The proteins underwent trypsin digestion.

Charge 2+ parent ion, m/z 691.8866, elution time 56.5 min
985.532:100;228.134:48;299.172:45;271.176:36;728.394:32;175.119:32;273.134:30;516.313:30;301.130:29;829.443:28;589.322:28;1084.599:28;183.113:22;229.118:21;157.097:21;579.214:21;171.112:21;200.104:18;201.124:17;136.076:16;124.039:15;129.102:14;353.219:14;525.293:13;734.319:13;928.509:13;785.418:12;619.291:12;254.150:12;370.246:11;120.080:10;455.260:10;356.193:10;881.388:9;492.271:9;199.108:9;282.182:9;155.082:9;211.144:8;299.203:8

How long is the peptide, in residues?
14 amino acid residues.

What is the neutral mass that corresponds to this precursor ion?
1381.759 Da = 2 × (m/z − 1.00728).

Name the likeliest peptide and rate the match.
1. VGAAVGVTPDIVER [0.99]

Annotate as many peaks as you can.
129.102 is a2, 157.097 is b2, 171.112 is int AV, 175.119 is y1, 183.113 is int VT-H2O, 199.108 is int TP, 200.104 is int GAA, 201.124 is int VT, 228.134 is b3, 229.118 is int DI, 271.176 is a4, 299.172 is b4, 455.260 is b6, 516.313 is y4, 728.394 is y6, 829.443 is y7, 928.509 is y8, 985.532 is y9, 1084.599 is y10